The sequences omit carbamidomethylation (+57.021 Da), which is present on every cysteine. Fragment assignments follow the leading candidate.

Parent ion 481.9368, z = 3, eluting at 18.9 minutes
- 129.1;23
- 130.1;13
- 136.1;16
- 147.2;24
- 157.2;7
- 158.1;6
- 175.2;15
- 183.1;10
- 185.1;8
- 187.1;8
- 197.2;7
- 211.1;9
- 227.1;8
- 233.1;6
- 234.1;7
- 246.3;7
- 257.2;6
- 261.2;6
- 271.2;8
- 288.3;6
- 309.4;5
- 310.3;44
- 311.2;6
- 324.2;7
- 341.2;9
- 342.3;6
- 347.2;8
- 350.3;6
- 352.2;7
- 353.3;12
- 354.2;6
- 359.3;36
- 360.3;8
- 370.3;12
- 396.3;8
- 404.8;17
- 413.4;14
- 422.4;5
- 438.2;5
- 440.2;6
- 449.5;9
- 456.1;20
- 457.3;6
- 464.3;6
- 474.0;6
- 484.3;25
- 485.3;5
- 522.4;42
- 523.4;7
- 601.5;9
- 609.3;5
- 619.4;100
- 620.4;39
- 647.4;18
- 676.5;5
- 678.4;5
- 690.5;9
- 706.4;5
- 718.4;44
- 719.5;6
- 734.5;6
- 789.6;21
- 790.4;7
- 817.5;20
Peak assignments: 175.2 [y1], 288.3 [y2], 359.3 [y3], 522.4 [y4], 619.4 [y5], 310.3 [y5²⁺], 734.5 [y6], 257.2 [b2], 129.1 [b2²⁺], 370.3 [b3], 413.4 [b7²⁺], 157.2 [y1-H2O], 271.2 [y2-NH3], 341.2 [y3-H2O], 601.5 [y5-H2O], 353.3 [b3-NH3], 449.5 [b4-H2O], 136.1 [Imm-Y], 360.3 [y3 iso1], 523.4 [y4 iso1], 620.4 [y5 iso1]
Best hit: KKIPENDPYALR, 99%
Modified residues: none | Formula: C65H106N18O19 | Calculated monoisotopic mass: 1442.7882 Da | Precursor error: +0.3 ppm | Share of listed intensity explained: 50% | Cleavages seen: 8 of 11 | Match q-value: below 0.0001 | From protein: Rhoptry neck protein 2 (RON2, B6KV60) | Taxon: Toxoplasma gondii | Order not fixed by the main ion series: P4-N6

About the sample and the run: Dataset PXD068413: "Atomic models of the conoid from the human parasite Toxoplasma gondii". The sample was sourced from Toxoplasma gondii. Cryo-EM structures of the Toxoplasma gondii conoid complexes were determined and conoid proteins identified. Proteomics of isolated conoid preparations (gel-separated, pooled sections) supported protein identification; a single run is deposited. Protein digestion was performed with trypsin. Data were collected on Orbitrap Eclipse. Fragment masses are of low resolution, good to about 0.5 m/z.